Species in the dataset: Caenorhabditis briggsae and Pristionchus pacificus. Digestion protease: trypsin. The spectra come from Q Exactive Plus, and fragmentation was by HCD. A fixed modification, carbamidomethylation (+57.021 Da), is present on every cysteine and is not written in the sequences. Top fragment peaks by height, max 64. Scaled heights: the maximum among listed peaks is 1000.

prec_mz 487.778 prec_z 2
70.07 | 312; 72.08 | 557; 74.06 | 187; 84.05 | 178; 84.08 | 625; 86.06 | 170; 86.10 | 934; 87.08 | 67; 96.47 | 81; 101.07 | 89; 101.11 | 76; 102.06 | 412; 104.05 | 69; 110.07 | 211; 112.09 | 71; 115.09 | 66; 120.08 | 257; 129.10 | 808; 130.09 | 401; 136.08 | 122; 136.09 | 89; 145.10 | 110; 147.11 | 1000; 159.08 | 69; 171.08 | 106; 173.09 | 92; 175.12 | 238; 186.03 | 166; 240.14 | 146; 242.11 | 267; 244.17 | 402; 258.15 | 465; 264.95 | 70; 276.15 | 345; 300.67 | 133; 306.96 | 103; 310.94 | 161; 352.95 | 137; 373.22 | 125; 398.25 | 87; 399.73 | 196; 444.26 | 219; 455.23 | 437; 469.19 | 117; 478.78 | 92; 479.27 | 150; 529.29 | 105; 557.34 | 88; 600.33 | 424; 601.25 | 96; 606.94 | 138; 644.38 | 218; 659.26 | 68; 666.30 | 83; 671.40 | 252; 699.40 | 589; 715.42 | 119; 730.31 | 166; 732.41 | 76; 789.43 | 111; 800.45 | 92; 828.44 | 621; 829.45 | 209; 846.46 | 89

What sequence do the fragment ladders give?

The uncharged mass of the precursor at m/z 487.778 (2+) is 973.541 Da.

Starting from a proton (1.007), the b series reads from the N-terminus:
b 398.25: +397.24 = an unresolved gap
b 529.29: +131.04 = M
b 600.33: +71.04 = A
b 699.40: +99.07 = V
b 828.44: +129.04 = E
Delta (MH+ - H2O - last b): 128.10 = K

Partial sequence: <397.24>MAVEK.

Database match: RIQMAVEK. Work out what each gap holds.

RIQ weighs 397.244, for the gap of 397.24.
Calculated mass 973.538 Da; observed 973.541 Da.

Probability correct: 0.98
Fragment matches: y1 = 147.11 | y2 = 276.15 | b3 = 398.25 | b4 = 529.29 | b5 = 600.33 | b5^2 = 300.67 | b6 = 699.40 | b7 = 828.44 | y1-18 = 129.10 | y1-17 = 130.09 | y2-18 = 258.15 | a6 = 671.40 | a7 = 800.45 | precursor-18^2 = 478.78 | imm(V) = 72.08 | imm(E-18) = 84.05 | imm(K-17) = 84.08 | imm(L/I) = 86.10 | imm(Q) = 101.07 | imm(K) = 101.11 | imm(E) = 102.06 | imm(M) = 104.05 | imm(R-17) = 112.09